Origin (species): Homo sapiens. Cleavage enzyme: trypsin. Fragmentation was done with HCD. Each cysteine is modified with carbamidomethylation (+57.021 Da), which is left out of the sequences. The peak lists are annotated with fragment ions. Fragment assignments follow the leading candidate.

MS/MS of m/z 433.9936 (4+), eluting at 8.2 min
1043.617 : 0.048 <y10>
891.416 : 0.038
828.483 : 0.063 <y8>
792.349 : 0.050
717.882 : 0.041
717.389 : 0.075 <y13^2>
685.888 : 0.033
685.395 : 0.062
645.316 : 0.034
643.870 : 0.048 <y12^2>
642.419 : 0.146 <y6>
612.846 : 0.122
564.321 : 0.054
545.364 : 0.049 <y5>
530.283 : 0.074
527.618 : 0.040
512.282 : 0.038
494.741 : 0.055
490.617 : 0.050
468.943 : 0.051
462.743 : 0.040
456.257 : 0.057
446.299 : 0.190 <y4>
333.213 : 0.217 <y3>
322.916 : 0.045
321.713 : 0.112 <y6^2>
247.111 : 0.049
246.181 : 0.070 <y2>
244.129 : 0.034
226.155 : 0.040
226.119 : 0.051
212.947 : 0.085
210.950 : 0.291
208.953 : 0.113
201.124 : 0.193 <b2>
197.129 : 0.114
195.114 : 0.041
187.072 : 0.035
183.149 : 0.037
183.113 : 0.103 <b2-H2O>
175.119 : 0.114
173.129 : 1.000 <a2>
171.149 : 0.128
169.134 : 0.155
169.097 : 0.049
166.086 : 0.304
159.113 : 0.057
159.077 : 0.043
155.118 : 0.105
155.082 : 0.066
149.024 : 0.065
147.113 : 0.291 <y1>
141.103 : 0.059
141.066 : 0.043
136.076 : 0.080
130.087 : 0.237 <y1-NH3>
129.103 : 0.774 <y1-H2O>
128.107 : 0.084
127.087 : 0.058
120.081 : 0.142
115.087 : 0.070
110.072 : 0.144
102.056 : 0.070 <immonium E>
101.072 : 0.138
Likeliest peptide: TVVM(ox)DKSKGEPVISVK
Probability correct: 99%
Also possible: nothing close
Calculated monoisotopic mass: 1731.9441 Da | Precursor error: +0.7 ppm | Backbone bonds with an ion: 11 of 15 | Measured neutral mass: 1731.945 Da